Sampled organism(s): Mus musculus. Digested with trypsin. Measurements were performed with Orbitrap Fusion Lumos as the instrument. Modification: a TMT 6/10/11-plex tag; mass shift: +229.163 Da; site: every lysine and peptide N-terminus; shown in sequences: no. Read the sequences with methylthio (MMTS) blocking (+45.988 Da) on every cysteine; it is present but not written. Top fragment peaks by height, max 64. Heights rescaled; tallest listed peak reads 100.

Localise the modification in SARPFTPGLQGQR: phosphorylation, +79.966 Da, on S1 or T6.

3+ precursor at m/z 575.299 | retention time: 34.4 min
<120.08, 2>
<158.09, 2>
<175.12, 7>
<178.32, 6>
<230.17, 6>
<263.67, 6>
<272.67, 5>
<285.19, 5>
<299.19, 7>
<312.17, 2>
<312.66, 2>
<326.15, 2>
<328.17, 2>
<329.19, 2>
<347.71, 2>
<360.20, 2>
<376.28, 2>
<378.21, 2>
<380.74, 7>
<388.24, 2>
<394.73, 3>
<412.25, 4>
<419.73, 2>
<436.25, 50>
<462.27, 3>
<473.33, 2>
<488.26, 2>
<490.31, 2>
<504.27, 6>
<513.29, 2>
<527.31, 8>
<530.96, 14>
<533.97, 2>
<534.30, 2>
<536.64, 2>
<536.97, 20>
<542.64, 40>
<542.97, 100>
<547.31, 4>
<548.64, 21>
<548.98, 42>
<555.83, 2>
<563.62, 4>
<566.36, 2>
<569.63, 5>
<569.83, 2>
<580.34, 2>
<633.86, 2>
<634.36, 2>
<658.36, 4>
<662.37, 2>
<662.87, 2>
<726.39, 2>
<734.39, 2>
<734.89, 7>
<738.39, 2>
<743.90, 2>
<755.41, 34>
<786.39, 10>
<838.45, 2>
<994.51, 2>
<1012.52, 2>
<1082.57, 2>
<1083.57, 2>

The modified site is T6, giving SARPFT[+79.9663]PGLQGQR. Ion(s) b3(2+) at 272.67, b2 at 388.24 and b5(2+) at 394.73: match for T6, no match for S1.

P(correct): 0.99
Fragment matches: 120.08 = immonium F; 158.09 = y1-NH3; 175.12 = y1; 230.17 = whole tag; 263.67 = b3-H2O(2+); 272.67 = b3(2+); 360.20 = y3; 378.21 = y7(2+); 388.24 = b2; 394.73 = b5(2+); 419.73 = y8-H3PO4(2+); 436.25 = b6-H3PO4(2+); 488.26 = y4; 513.29 = b8-H3PO4(2+); 527.31 = b3-NH3; 542.64 = parent-H3PO4(3+); 569.63 = parent-NH3(3+); 569.83 = b9-H3PO4(2+); 633.86 = b10-H3PO4(2+); 634.36 = b10-H3PO4(2+)+i; 658.36 = y6; 662.37 = b11-H3PO4(2+); 662.87 = b11-H3PO4(2+)+i; 738.39 = y7-NH3; 755.41 = y7; 838.45 = y8-H3PO4; 1082.57 = y10-H3PO4; 1083.57 = y10-H3PO4+i